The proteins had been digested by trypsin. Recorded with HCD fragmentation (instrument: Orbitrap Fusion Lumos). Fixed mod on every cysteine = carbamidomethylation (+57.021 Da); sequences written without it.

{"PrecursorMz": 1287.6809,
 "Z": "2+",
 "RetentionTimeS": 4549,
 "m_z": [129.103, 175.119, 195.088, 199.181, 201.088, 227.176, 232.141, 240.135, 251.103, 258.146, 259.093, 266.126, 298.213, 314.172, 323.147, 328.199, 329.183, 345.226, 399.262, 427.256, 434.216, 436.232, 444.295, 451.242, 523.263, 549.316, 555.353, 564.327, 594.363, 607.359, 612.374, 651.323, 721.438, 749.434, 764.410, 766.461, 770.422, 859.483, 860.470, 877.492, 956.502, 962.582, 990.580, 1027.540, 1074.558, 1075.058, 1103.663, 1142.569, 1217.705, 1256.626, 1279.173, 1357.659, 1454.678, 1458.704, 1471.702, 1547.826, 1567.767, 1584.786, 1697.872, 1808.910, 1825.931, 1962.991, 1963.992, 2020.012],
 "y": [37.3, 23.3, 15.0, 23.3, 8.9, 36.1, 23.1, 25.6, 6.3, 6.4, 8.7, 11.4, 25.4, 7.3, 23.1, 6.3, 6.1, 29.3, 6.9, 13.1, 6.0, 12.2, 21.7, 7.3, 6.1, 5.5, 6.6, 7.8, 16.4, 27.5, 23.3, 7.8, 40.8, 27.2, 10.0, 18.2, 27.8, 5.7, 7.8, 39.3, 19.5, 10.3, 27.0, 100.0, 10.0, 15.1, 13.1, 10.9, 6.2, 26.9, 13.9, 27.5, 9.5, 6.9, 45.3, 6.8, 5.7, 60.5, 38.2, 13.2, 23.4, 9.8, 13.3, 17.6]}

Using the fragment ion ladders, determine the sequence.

The precursor at m/z 1287.6809, charge 2+, has a neutral mass of 2573.347 Da.

y series, C-terminal end first, starting from the mass of water plus a proton (19.018):
y1 175.119: +156.101 = R
y2 232.141: +57.022 = G
y3 345.226: +113.085 = L/I
y4 444.295: +99.069 = V
y5 607.359: +163.064 = Y
y6 770.422: +163.063 = Y
y7 956.502: +186.080 = W
y8 1027.540: +71.038 = A
y9 1142.569: +115.029 = D
y11 1357.659: +215.090 = possibly N + T, or Q + S (order not shown)
y12 1471.702: +114.043 = N
y13 1584.786: +113.084 = L/I
y14 1697.872: +113.086 = L/I
y15 1825.931: +128.059 = Q
y16 1962.991: +137.060 = H
y17 2020.012: +57.021 = G
Intact peptide (MH+) less the final y ion: 554.34 = a stretch that the mass alone does not identify

b series from the N-terminal end, starting value H+ (1.007):
b2 227.176: +226.169 = perhaps L/I + L/I
b3 298.213: +71.037 = A
b4 427.256: +129.043 = E
b5 555.353: +128.097 = K
b6 612.374: +57.021 = G
b7 749.434: +137.060 = H
b8 877.492: +128.058 = Q
b9 990.580: +113.088 = L/I
b10 1103.663: +113.083 = L/I
b11 1217.705: +114.042 = N
b? 1547.826: +330.121 = a stretch that the mass alone does not identify

Combined: {226.169}AEKGHQLLN{215.090}DAWYYVLGR. These steps give only the mass of each gap. L stands for leucine or isoleucine, which have the same mass.

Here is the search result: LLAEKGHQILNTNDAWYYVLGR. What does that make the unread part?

- LL: calculated 226.168, observed 226.169
- TN: calculated 215.091, observed 215.090
Peptide mass: 2573.339 Da (calculated).

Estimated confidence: 0.99
Identified fragments: 175.119 (y1), 232.141 (y2), 345.226 (y3), 444.295 (y4), 607.359 (y5), 770.422 (y6), 956.502 (y7), 1027.540 (y8), 1142.569 (y9), 1357.659 (y11), 1471.702 (y12), 1584.786 (y13), 1697.872 (y14), 1825.931 (y15), 1962.991 (y16), 2020.012 (y17), 1074.558 (y18 2+), 227.176 (b2), 298.213 (b3), 427.256 (b4), 555.353 (b5), 612.374 (b6), 749.434 (b7), 877.492 (b8), 990.580 (b9), 1103.663 (b10), 1217.705 (b11), 1547.826 (b14), 328.199 (y3-NH3), 1454.678 (y12-NH3), 1567.767 (y13-NH3), 1808.910 (y15-NH3), 594.363 (b6-H2O), 859.483 (b8-H2O), 860.470 (b8-NH3), 199.181 (a2), 399.262 (a4), 721.438 (a7), 962.582 (a9), 1279.173 (precursor-NH3 2+), 195.088 (int(GH)), 201.088 (int(AE)), 240.135 (int(EK-H2O)), 258.146 (int(EK)), 266.126 (int(HQ)), 314.172 (int(LAE)), 323.147 (int(GHQ)), 329.183 (int(AEK)), 436.232 (int(GHQI)), 451.242 (int(KGHQ)), 1075.058 (y18 2+ M+1), 1963.992 (y16 M+1)